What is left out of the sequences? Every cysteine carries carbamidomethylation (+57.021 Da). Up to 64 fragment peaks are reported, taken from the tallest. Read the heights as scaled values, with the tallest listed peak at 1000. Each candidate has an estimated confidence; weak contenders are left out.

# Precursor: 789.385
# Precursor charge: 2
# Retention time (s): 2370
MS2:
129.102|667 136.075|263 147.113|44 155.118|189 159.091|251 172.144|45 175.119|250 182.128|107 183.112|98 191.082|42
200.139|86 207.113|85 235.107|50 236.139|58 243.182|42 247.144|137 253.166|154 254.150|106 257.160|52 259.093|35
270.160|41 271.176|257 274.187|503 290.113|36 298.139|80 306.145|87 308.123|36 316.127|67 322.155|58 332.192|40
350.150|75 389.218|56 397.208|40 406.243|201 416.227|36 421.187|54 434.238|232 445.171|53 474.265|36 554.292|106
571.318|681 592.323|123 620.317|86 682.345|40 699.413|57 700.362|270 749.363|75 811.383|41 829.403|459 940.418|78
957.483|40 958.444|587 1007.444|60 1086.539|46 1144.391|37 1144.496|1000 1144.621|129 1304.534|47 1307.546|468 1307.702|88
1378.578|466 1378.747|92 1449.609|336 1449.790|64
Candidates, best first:
#1 KAAYWEEEPAEVR (prob. 99%)
PTMs: none; Chemical formula: C71H104N18O23; Explained intensity: 58%; Bond coverage: 10 of 12; Protein match: SEC23-interacting protein (SEC23IP, Q9Y6Y8); Protein positions: 329-341; Organism: Homo sapiens; Measured neutral mass: 1576.755 Da; Residues whose order the peaks leave open: K1-A2, A10-E11
Fragment matches: 571.318 is y5+, 958.444 is y8+, 274.187 is y2+, 829.403 is y7+, 700.362 is y6+, 136.075 is imm Y, 271.176 is b3+, 159.091 is imm W, 175.119 is y1+, 434.238 is b4+, 406.243 is a4+, 253.166 is b3-H2O+, 592.323 is a5+, 182.128 is b2-H2O+, 254.150 is b3-NH3+, 554.292 is y5-NH3+, 183.112 is b2-NH3+, 306.145 is internal AAY, 200.139 is b2+, 620.317 is b5+, 207.113 is internal AY-CO, 298.139 is internal EPA, 350.150 is internal YW, 749.363 is b6+, 316.127 is internal WE, 1007.444 is b8+, 322.155 is internal YW-CO, 421.187 is internal AYW, 445.171 is internal WEE, 257.160 is y2-NH3+, 235.107 is internal AY, 172.144 is a2+, 243.182 is a3+, 682.345 is y6-H2O+, 397.208 is internal PAEV, 474.265 is y4+, 416.227 is b4-H2O+, 259.093 is internal EE

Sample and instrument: Source organism: Homo sapiens. Protease used: trypsin. Fragment ions were generated by HCD.